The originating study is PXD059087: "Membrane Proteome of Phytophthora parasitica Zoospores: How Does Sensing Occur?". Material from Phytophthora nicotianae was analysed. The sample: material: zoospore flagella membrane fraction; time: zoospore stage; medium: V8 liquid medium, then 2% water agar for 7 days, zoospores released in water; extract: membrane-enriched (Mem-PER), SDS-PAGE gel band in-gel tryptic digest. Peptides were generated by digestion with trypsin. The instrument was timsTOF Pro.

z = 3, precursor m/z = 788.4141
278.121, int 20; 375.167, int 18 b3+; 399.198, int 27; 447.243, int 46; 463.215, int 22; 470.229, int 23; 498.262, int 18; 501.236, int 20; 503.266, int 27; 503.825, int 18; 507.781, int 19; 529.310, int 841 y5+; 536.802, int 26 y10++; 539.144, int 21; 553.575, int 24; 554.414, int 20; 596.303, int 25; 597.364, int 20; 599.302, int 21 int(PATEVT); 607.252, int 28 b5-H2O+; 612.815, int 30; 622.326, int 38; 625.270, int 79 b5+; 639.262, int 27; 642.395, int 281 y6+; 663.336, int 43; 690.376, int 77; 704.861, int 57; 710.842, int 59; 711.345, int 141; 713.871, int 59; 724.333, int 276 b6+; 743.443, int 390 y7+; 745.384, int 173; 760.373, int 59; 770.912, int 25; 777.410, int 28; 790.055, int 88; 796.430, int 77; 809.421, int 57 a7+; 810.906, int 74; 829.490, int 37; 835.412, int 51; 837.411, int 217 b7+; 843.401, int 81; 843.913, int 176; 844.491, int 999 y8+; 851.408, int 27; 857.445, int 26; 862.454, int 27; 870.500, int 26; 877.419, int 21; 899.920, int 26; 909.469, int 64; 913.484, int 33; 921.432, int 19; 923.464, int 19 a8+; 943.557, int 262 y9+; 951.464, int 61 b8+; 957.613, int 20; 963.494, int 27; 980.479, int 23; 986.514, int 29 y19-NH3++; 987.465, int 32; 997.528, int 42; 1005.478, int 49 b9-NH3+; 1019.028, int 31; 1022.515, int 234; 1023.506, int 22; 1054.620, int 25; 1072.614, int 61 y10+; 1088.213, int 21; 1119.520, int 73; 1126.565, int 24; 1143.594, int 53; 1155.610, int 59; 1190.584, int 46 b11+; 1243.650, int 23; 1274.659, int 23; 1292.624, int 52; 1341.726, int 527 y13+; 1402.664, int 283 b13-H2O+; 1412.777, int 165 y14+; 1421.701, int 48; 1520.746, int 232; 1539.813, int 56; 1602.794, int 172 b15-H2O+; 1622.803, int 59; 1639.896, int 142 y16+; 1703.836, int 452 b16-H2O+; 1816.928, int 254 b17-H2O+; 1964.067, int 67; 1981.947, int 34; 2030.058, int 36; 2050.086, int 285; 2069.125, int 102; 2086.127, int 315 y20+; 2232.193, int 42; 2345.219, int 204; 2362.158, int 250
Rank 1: NYPSYVLNAPATEVTTLPSGLR (0.99)
Calculated mass: 2362.2169 Da | Cleavages seen: 14 of 21 | Termini: one end was not made by the enzyme | Residues whose order the peaks leave open: N1-Y2, S4-Y5, P10-A11, P18-R22